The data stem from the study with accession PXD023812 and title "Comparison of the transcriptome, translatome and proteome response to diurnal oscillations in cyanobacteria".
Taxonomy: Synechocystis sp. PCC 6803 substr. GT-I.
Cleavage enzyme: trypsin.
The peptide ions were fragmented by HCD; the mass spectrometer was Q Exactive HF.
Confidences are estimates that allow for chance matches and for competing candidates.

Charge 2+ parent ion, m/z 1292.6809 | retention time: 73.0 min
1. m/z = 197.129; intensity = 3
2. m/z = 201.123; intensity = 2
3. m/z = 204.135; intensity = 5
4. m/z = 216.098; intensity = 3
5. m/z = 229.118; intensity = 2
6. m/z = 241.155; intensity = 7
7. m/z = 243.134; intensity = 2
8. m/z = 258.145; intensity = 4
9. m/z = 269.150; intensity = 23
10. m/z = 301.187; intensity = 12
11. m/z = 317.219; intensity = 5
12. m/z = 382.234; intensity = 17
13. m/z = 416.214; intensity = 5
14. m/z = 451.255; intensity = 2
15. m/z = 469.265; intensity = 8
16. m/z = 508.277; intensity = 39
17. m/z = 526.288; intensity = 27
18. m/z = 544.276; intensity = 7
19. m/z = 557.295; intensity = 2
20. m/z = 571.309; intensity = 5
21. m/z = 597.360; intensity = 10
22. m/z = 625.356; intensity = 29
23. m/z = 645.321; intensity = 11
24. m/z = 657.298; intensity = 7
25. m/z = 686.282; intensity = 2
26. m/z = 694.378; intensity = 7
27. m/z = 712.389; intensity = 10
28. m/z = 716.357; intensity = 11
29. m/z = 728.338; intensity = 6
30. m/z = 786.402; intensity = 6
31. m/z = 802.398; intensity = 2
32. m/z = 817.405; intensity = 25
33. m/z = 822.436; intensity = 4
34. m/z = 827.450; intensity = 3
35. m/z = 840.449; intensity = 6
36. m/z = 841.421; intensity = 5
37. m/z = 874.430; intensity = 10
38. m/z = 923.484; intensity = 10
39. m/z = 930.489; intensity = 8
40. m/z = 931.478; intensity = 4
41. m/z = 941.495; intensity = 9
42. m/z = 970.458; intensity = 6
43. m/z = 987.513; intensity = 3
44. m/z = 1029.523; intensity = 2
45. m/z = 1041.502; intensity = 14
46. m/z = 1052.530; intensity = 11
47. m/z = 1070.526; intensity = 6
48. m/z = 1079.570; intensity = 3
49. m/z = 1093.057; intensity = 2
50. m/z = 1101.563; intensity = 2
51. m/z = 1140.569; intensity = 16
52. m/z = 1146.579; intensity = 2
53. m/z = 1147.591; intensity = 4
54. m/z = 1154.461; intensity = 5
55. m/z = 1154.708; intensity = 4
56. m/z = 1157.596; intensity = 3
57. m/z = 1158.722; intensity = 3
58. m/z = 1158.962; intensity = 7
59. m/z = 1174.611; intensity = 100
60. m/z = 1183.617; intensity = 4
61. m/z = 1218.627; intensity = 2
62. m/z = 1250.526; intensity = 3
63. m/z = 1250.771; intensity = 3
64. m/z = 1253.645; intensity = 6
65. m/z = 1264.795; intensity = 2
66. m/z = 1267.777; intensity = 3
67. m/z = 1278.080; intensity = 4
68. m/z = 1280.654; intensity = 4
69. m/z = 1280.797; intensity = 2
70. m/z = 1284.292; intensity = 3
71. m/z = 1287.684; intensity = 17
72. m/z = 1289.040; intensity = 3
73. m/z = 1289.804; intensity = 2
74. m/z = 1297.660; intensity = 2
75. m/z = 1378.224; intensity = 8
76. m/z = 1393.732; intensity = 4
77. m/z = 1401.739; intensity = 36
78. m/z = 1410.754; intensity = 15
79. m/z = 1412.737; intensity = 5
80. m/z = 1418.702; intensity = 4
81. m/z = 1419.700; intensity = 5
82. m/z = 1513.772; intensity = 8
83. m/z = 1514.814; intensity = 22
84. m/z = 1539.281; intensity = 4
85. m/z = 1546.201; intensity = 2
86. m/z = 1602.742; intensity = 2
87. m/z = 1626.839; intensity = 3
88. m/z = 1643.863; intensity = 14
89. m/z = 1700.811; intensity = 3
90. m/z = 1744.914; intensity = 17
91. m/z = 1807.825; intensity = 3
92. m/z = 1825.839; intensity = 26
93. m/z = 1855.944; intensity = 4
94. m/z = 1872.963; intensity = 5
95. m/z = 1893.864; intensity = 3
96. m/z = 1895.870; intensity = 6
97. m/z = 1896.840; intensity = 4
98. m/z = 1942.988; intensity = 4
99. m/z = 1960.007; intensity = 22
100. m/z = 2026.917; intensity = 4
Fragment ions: int LS at 201.12, int SQ at 216.10, a2 at 241.16, int EL at 243.13, int LSG at 258.15, b2 at 269.15, y3 at 301.19, b3 at 382.23, y4 at 416.21, b4-18 at 451.26, b4 at 469.27, b5-18 at 508.28, b5 at 526.29, y5 at 544.28, a6 at 597.36, b6 at 625.36, y6 at 645.32, b7-18 at 694.38, b7 at 712.39, y7 at 716.36, y8 at 817.41, y15^2 at 822.44, b8 at 840.45, b9-18 at 923.48, y9 at 930.49, b9 at 941.50, b10-18 at 1052.53, y21-18^2 at 1093.06, y11 at 1174.61, b11 at 1183.62, y12 at 1287.68, b12 at 1297.66, b13-17 at 1393.73, y13 at 1401.74, b13 at 1410.75, y14 at 1514.81, y15-17 at 1626.84, y15 at 1643.86, y16 at 1744.91, y17-17 at 1855.94, y17 at 1872.96, y18-17 at 1942.99, y18 at 1960.01
Interpretation: [+26.0157]-IELSGVSQTEINLPFITATQDGPK
Match confidence: fairly confident, 90%
Modifications: an acetaldehyde adduct on the N-terminus | Monoisotopic mass: 2583.3432 Da | Mass error: +1.6 ppm | Backbone bonds with an ion: 19 of 23 | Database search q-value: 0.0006 | Protein match: Chaperone protein DnaK2 (dnaK2, P22358) | Location: 266-289 | Protein's organism: Synechocystis sp. | Order not shown by the fragments: I1-E2, P14-F15, G22-K24